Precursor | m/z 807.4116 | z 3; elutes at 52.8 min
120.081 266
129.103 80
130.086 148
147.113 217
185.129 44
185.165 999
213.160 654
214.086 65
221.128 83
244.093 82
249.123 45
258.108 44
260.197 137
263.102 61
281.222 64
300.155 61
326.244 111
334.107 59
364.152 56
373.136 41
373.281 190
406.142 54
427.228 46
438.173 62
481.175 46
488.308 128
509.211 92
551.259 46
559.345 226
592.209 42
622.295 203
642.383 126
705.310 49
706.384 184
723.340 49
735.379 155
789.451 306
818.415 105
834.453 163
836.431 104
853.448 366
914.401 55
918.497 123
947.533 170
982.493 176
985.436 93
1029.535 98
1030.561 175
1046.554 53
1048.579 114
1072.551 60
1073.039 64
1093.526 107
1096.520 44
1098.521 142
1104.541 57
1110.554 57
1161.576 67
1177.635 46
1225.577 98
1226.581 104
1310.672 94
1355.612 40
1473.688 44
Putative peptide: IVIAGNHELTFDQEFM(ox)ADLIK
Match probability: 99%
PTMs: oxidation on M16
Elemental formula: C109H170N26O34S
Theoretical neutral mass: 2419.2093 Da
Error: +1.5 ppm
Bonds covered: 15 of 20
From protein: Metallophosphoesterase domain-containing protein 1 (MPPED1, O15442)
Species: Homo sapiens
Residues whose order the peaks leave open: I1-V2, A4-E8
Assignments: 120.08 (Imm-F); 129.10 (y1-H2O); 130.09 (y1-NH3); 147.11 (y1); 185.13 (internal-IA); 185.17 (a2); 213.16 (b2); 221.13 (internal-TF-CO); 244.09 (internal-DQ); 249.12 (internal-TF); 258.11 (internal-QE); 260.20 (y2); 263.10 (internal-FD); 300.16 (internal-ADL); 326.24 (b3); 334.11 (internal-M(ox)AD); 364.15 (internal-TFD); 373.14 (internal-DQE); 373.28 (y3); 427.23 (y7++); 438.17 (internal-GNHE); 481.18 (internal-FM(ox)AD); 488.31 (y4); 559.35 (y5); 642.38 (y6-CH4SO); 706.38 (y6); 789.45 (y7-CH4SO); 834.45 (b8); 836.43 (y7-NH3); 853.45 (y7); 918.50 (y8-CH4SO); 947.53 (b9); 982.49 (y8); 1030.56 (b10-H2O); 1046.55 (y9-CH4SO); 1048.58 (b10); 1093.53 (y9-NH3); 1104.54 (y19++); 1110.55 (y9); 1161.58 (y10-CH4SO); 1177.64 (b11-H2O); 1225.58 (y10); 1226.58 (y10 isotope); 1310.67 (b12); 1355.61 (y11-NH3); 1473.69 (y12)

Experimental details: The specimen is from Homo sapiens. Cleaved with trypsin. Precursors were fragmented using HCD.